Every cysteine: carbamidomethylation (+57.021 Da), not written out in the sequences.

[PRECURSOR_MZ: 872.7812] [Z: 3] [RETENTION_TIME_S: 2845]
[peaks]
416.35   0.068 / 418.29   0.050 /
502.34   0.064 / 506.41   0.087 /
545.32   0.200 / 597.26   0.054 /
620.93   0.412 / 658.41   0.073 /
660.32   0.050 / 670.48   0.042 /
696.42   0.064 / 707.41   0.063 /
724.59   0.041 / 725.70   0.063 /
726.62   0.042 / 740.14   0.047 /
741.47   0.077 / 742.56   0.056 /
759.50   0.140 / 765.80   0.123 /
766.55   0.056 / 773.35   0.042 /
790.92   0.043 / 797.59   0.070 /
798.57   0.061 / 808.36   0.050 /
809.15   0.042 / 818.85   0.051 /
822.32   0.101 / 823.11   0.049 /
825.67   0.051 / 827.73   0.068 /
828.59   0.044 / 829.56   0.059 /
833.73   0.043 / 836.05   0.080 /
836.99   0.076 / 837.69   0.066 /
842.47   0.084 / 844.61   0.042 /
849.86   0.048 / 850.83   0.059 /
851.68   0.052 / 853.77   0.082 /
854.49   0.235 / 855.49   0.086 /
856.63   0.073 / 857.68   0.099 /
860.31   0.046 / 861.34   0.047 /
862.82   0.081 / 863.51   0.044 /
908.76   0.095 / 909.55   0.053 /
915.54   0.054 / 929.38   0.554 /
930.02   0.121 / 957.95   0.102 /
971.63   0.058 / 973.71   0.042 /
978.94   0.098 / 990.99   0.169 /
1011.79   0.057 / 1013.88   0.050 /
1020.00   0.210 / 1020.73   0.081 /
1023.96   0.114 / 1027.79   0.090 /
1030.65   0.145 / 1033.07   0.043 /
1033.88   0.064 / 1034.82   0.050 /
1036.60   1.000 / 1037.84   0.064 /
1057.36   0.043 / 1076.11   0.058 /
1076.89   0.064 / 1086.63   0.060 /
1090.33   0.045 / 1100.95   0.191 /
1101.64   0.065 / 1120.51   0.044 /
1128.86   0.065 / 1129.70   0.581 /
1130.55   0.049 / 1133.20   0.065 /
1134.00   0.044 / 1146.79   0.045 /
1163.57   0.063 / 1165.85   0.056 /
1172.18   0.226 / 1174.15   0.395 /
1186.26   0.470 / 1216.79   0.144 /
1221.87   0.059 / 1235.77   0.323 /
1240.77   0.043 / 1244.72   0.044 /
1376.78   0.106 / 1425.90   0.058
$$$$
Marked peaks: no ion series assigned
Peptide call: no reliable match

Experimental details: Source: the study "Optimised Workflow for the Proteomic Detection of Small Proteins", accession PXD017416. Sample from Bacillus subtilis subsp. subtilis str. 168. Experimental condition: strain: 168 trp+; material: cells (intracellular proteins); extract: Lys-C digest; method: LTQ Orbitrap Elite, CID. Ions fragmented via CID. Fragments were measured at unit resolution, so match them within 0.5 m/z.